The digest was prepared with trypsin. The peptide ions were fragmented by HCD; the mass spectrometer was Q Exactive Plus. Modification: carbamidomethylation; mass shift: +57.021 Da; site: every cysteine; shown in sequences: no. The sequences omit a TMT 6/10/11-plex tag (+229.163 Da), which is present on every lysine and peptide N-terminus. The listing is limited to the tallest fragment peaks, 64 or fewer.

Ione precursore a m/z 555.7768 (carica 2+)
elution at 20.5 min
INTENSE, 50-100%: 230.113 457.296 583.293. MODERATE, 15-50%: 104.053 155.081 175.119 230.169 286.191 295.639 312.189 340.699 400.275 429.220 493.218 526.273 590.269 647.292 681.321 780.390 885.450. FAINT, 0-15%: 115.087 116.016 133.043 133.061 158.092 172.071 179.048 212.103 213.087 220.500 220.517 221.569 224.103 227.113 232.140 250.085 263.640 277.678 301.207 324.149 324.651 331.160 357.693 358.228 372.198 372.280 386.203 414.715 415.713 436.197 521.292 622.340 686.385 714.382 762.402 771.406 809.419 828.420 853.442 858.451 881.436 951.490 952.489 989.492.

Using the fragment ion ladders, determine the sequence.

Taking the precursor at m/z 555.7768 with its charge of 2+, we get a neutral mass of 1109.539 Da.

y series, reading in from the C-terminus, initial value water plus a proton (19.018):
y1 133.061: +114.043 = N
y2 230.113: +97.052 = P
y3 331.160: +101.047 = T
Step from the final y ion to the whole peptide (MH+): 779.39 = a gap, left open

b ions: N-terminus first, starting mass one proton (1.007):
b 358.228: +357.221 = a gap (could be Q, or A + G, after taking off the terminal +229.16, in either order)
b 521.292: +163.064 = Y
b 681.321: +160.029 = C(+57.02)
b 780.390: +99.069 = V
b 881.436: +101.046 = T
Taking water and the last b ion from MH+ leaves 211.10 = a gap (could be N + P, in either order)

What the steps support is {357.221}YCVTPN; they leave the rest open.

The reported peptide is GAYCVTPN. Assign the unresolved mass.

357.221 = [TMT6plex]-GA (calculated 357.222)
Total: 1109.538 Da calculated, 1109.539 Da from the precursor.

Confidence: very high
Annotated peaks:
mz,ion
230.113,y2
681.321,b4
230.169,intact tag
780.390,b5
881.436,b6
213.087,y2-NH3
521.292,b3
133.061,y1
358.228,b2
853.442,a6
212.103,y2-H2O
133.043,imm(C(cam))
331.160,y3